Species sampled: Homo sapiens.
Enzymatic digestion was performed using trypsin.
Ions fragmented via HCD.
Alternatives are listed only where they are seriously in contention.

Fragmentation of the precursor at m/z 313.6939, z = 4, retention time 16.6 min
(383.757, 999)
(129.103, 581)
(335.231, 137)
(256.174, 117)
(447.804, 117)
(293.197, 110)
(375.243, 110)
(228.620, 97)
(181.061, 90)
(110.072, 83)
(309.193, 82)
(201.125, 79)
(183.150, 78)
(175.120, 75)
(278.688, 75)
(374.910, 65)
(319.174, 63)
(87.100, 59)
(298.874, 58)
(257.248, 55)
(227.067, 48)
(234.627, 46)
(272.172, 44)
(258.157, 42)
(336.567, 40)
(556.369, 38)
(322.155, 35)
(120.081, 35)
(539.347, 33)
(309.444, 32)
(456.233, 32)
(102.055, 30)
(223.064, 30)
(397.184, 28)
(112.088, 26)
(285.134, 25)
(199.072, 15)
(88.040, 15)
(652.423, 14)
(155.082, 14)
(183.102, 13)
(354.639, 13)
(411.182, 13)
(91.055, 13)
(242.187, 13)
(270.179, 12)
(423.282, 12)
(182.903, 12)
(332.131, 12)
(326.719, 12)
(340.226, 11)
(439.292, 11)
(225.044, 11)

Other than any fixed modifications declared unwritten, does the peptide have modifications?
No modifications to list.

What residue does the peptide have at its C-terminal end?
Arginine (R)

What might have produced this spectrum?
EDIKPLKRPR
Estimated probability: 99%

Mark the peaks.
imm(D) 88.04
a1 102.06
imm(R-NH3) 112.09
y1 175.12
b2-H2O 227.07
b4-H2O 2+ 234.63
int. IK 242.19
y6 3+ 256.17
y2 272.17
y4 2+ 278.69
y7 3+ 298.87
parent-H2O 4+ 309.19
parent-H2O 4+ 13C 309.44
y5-NH3 2+ 326.72
y5 2+ 335.23
y8 3+ 336.57
y9 3+ 374.91
y6-NH3 2+ 375.24
y6 2+ 383.76
y7-NH3 2+ 439.29
y7 2+ 447.80
y4-NH3 539.35
y4 556.37
y5-NH3 652.42